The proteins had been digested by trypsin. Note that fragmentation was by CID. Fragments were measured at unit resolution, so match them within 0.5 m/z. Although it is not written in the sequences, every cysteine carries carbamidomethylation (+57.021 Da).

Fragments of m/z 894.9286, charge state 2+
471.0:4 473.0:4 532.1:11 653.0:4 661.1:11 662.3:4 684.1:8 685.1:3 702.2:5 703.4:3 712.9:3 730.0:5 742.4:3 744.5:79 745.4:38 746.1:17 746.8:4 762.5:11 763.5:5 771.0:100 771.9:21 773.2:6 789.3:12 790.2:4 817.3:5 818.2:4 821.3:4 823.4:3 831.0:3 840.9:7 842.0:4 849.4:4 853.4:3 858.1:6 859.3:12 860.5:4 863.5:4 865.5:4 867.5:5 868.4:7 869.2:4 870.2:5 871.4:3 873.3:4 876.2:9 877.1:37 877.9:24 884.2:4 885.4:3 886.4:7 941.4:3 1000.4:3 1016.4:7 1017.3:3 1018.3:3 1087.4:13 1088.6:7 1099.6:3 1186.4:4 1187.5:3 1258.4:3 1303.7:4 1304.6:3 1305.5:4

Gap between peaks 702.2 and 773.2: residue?
The gap is 71.0, which matches alanine (A), residue mass 71.0.

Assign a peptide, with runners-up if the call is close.
1) FTPQEVANLQEGGNER [98%]

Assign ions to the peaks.
532.1 → y(5)
661.1 → y(6)
662.3 → y(6)+i
702.2 → b(6)
703.4 → b(6)+i
771.0 → y(14)^2
773.2 → b(7)
789.3 → y(7)
790.2 → y(7)+i
821.3 → y(15)^2
859.3 → a(8)
870.2 → b(8)-17
871.4 → b(8)-17+i
1000.4 → b(9)
1016.4 → y(9)
1017.3 → y(9)+i
1087.4 → y(10)
1088.6 → y(10)+i
1186.4 → y(11)
1187.5 → y(11)+i

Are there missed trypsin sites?
None.

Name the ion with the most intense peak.
m/z 771.0 = y(14)^2; the last 14 residues (PQEVANLQEGGNER), charge 2+.

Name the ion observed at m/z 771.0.
The peak at m/z 771.0 is the ion y(14)^2, which here means the last 14 residues (PQEVANLQEGGNER), charge 2+.